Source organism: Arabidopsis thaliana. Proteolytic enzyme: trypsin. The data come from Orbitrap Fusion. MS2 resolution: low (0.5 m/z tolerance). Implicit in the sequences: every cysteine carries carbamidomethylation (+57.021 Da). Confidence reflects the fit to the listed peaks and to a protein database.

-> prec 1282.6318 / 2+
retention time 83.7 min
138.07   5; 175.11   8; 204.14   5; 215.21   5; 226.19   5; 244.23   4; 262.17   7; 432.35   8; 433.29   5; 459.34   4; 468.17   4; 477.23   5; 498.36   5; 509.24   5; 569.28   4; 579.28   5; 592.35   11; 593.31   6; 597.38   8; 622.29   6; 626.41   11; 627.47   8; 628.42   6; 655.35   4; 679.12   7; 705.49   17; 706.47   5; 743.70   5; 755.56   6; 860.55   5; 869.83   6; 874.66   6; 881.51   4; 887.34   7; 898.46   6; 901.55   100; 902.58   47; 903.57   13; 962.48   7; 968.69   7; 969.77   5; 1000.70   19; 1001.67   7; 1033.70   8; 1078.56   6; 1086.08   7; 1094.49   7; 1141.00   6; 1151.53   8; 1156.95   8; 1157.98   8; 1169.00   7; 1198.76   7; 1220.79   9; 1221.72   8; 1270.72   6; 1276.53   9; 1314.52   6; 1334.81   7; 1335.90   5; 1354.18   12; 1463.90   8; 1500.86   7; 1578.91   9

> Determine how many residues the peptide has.
Residues: 24.

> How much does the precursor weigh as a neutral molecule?
That works out to 2563.249 Da: (m/z − 1.00728) × 2.

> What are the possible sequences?
  TIAETVGNTVDENGYVPVICGLSR (firm)

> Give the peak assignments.
| m/z | ion |
|---|---|
| 175.11 | y1 |
| 262.17 | y2 |
| 432.35 | y4 |
| 592.35 | y5 |
| 705.49 | y6 |
| 901.55 | y8 |
| 1000.70 | y9 |
| 1220.79 | y11 |
| 1334.81 | y12 |
| 1463.90 | y13 |
| 1578.91 | y14 |
| 215.21 | b2 |
| 244.23 | y2-H2O |
| 498.36 | b5-H2O |
| 597.38 | b6-H2O |
| 968.69 | b10-H2O |
| 706.47 | y6 iso1 |
| 902.58 | y8 iso1 |
| 969.77 | b10-H2O iso1 |
| 1001.67 | y9 iso1 |
| 1221.72 | y11 iso1 |
| 1335.90 | y12 iso1 |